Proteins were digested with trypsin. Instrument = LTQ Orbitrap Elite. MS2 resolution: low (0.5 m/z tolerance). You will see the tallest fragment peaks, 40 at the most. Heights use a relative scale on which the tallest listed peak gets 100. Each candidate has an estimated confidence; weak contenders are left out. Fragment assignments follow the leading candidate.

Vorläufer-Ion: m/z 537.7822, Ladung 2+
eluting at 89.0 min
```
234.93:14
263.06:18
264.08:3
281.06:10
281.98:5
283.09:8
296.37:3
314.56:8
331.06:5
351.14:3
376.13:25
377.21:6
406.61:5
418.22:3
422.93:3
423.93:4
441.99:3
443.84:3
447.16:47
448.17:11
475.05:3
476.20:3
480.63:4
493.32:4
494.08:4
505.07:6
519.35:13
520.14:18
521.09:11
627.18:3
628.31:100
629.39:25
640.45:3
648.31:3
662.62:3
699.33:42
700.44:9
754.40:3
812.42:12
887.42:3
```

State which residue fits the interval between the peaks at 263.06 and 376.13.
The gap is 113.07, which matches leucine or isoleucine (L/I), residue mass 113.08.

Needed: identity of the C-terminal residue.
Arginine, i.e. R.

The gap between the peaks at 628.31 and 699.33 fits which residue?
Gap 71.02: alanine (A), residue mass 71.04.

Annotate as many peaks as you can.
m/z 418.22: y3
m/z 628.31: y5
m/z 314.56: y5 2+
m/z 699.33: y6
m/z 812.42: y7
m/z 263.06: b2
m/z 376.13: b3
m/z 447.16: b4
m/z 234.93: a2
m/z 377.21: b3 isotope
m/z 448.17: b4 isotope
m/z 629.39: y5 isotope
m/z 700.44: y6 isotope

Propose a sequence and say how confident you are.
#1 DFLAPLENR | high

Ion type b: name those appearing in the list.
b2, b3 and b4.

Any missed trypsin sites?
No site was missed.

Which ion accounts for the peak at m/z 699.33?
The signal at m/z 699.33 is annotated y6: the last 6 residues (APLENR), charge 1+.